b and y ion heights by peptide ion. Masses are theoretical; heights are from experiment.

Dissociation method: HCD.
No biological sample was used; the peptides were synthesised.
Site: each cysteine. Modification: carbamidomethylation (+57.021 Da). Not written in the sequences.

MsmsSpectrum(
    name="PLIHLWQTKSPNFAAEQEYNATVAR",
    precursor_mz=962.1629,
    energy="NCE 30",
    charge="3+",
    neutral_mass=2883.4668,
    peak_mz=np.array([175.119, 211.144, 246.156, 324.228, 345.224, 446.272, 461.287, 517.309, 574.371, 602.846, 631.352, 708.393, 760.450, 781.928, 794.416, 817.446, 840.902, 852.965, 888.509, 917.486, 923.458, 948.466, 981.515, 989.557, 998.990, 1051.517, 1063.019, 1117.652, 1156.059, 1180.559, 1204.684, 1212.601, 1251.596, 1281.130, 1322.634, 1469.702, 1680.798, 1767.830]),
    rel_int=np.array([16, 64, 18, 22, 5, 21, 61, 17, 69, 14, 42, 11, 33, 7, 87, 17, 23, 19, 37, 5, 75, 6, 11, 24, 22, 83, 4, 15, 36, 81, 16, 13, 100, 17, 50, 20, 22, 5]),
    ann=["y1", "b2", "y2", "b3", "y3", "y4", "b4", "y5", "b5", "b10(2+)", "y6", "b12(2+)", "b6", "b13(2+)", "y7", "b14(2+)", "y15(2+)", "b15(2+)", "b7", "b16(2+)", "y8", "y17(2+)", "b17(2+)", "b8", "y18(2+)", "y9", "y19(2+)", "b9", "y20(2+)", "y10", "b10", "y21(2+)", "y11", "y22(2+)", "y12", "y13", "y15", "y16"]
)

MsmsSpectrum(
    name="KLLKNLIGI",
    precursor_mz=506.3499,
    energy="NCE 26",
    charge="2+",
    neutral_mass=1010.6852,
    peak_mz=np.array([132.102, 189.123, 242.186, 302.207, 355.270, 355.750, 412.292, 440.803, 483.365, 529.334, 597.408, 657.429, 710.492, 770.513, 823.576, 880.598, 883.598]),
    rel_int=np.array([26, 100, 22, 16, 32, 11, 62, 19, 24, 4, 5, 27, 39, 81, 94, 22, 65]),
    ann=["y1", "y2", "b2", "y3", "b3", "b6(2+)", "b7(2+)", "b8(2+)", "b4", "y5", "b5", "y6", "b6", "y7", "b7", "b8", "y8"]
)

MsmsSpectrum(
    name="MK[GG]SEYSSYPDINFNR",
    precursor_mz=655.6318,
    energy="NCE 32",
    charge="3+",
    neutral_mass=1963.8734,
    peak_mz=np.array([175.119, 289.162, 374.186, 436.230, 438.222, 461.218, 519.754, 550.273, 590.260, 663.357, 753.324, 778.384, 840.356, 875.437, 927.388, 1038.500, 1090.451, 1125.532]),
    rel_int=np.array([4, 3, 3, 5, 31, 2, 2, 21, 6, 36, 4, 34, 4, 100, 12, 3, 4, 2]),
    ann=["y1", "y2", "b2", "y3", "y7(2+)", "b3", "y8(2+)", "y4", "b4", "y5", "b5", "y6", "b6", "y7", "b7", "y8", "b8", "y9"]
)

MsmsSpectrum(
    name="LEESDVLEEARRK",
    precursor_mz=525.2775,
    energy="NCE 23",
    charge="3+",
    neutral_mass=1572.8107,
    peak_mz=np.array([243.134, 372.177, 451.264, 500.799, 558.312, 601.828, 666.349, 730.871]),
    rel_int=np.array([25, 2, 1, 2, 3, 15, 100, 34]),
    ann=["b2", "b3", "y7(2+)", "y8(2+)", "y9(2+)", "y10(2+)", "y11(2+)", "y12(2+)"]
)

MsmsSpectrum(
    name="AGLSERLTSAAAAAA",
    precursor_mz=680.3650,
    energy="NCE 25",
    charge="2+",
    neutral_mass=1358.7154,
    peak_mz=np.array([161.092, 232.129, 242.150, 303.166, 329.182, 374.203, 458.225, 493.767, 529.285, 564.804, 600.323, 635.841, 828.457, 915.489, 986.527, 1057.564, 1128.601, 1199.638]),
    rel_int=np.array([14, 8, 2, 4, 1, 2, 1, 12, 58, 100, 63, 14, 5, 4, 8, 14, 16, 13]),
    ann=["y2", "y3", "b3", "y4", "b4", "y5", "b5", "b10(2+)", "b11(2+)", "b12(2+)", "b13(2+)", "b14(2+)", "b8", "b9", "b10", "b11", "b12", "b13"]
)

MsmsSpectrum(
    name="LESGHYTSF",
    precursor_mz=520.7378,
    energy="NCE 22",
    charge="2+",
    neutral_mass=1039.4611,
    peak_mz=np.array([166.086, 243.134, 253.118, 330.166, 354.166, 394.682, 438.198, 464.196, 524.246, 654.288, 687.310, 711.310, 788.357, 798.342, 875.389, 927.384]),
    rel_int=np.array([40, 66, 28, 3, 3, 3, 7, 2, 4, 2, 7, 5, 29, 100, 36, 27]),
    ann=["y1", "b2", "y2", "b3", "y3", "b7(2+)", "b8(2+)", "y8(2+)", "b5", "y5", "b6", "y6", "b7", "y7", "b8", "y8"]
)

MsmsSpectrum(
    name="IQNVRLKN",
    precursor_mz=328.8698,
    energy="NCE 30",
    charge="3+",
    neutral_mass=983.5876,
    peak_mz=np.array([133.061, 242.150, 261.156, 306.185, 315.208, 372.230, 374.240, 426.774, 436.259, 530.341, 611.362, 629.409, 743.452]),
    rel_int=np.array([100, 7, 13, 6, 7, 17, 8, 5, 9, 26, 55, 44, 27]),
    ann=["y1", "b2", "y2", "b5(2+)", "y5(2+)", "y6(2+)", "y3", "b7(2+)", "y7(2+)", "y4", "b5", "y5", "y6"]
)

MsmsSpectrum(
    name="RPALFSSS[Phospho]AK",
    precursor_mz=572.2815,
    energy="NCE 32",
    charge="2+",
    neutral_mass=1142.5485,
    peak_mz=np.array([147.113, 218.150, 254.161, 325.198, 336.695, 438.282, 585.351, 672.383, 759.415]),
    rel_int=np.array([71, 25, 6, 6, 5, 16, 26, 100, 13]),
    ann=["y1", "y2", "b2", "b3", "b6(2+)", "b4", "b5", "b6", "b7"]
)

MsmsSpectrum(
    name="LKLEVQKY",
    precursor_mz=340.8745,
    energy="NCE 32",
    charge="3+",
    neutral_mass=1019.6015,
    peak_mz=np.array([182.081, 242.186, 310.176, 355.270, 356.224, 438.235, 454.266, 484.313, 537.303, 666.346, 779.430]),
    rel_int=np.array([51, 65, 100, 20, 4, 20, 12, 16, 8, 14, 6]),
    ann=["y1", "b2", "y2", "b3", "b6(2+)", "y3", "y7(2+)", "b4", "y4", "y5", "y6"]
)